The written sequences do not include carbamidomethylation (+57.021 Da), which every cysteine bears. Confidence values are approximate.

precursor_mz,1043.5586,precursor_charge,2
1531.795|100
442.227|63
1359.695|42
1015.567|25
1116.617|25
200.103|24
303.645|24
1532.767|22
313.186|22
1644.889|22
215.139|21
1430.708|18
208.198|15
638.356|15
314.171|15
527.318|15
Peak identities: y9 1015.567 | y10 1116.617 | y12 1359.695 | y14 1531.795 | y15 1644.889 | b3 314.171 | b4 442.227 | b6-H2O 638.356 | a2 215.139 | int AQ 200.103 | int LAQ 313.186
Assignment: ELAQITADQTGQTVEQIIK (probable, 90%)
PTMs: none | Elemental formula: C89H152N24O33 | Mass error: +3.5 ppm | Bond coverage: 6 of 18 | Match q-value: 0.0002 | Precursor neutral mass: 2085.103 Da | Order not shown by the fragments: E1-A3, T6-A7, D8-Q9, G11-K19

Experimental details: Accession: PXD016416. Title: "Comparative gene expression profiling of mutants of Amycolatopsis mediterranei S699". The sample derives from Amycolatopsis mediterranei S699. Experimental condition: material: cells. The proteins underwent trypsin digestion. Instrument: Q Exactive.